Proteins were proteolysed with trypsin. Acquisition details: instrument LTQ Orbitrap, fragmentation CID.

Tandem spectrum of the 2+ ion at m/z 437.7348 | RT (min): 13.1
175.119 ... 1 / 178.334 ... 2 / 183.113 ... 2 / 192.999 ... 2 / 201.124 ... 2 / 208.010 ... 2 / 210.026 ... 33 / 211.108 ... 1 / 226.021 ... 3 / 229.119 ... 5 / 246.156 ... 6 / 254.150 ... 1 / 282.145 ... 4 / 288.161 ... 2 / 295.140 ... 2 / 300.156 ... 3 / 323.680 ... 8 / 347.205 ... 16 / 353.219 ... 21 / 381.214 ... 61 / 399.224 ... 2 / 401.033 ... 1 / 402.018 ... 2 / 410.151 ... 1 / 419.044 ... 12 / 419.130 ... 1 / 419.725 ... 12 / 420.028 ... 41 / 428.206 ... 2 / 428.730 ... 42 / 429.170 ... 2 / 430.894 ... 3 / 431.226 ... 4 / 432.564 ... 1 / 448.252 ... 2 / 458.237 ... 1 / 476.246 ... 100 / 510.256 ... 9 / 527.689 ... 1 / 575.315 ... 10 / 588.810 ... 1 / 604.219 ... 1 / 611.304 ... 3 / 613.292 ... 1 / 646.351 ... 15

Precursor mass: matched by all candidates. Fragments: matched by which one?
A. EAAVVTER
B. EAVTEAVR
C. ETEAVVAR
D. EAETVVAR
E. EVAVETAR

Option E, EVAVETAR. Number of matched b and y ions: 1 for A, 4 for B, 2 for C, 2 for D and 11 for E.

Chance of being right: 0.99
Matched peaks:
  175.119 y1
  201.124 a2
  211.108 b2-H2O
  229.119 b2
  246.156 y2
  282.145 b3-H2O
  288.161 y5 2+
  300.156 b3
  323.680 y6 2+
  347.205 y3
  381.214 b4-H2O
  399.224 b4
  428.730 parent-H2O 2+
  458.237 y4-H2O
  476.246 y4
  510.256 b5-H2O
  575.315 y5
  611.304 b6-H2O
  646.351 y6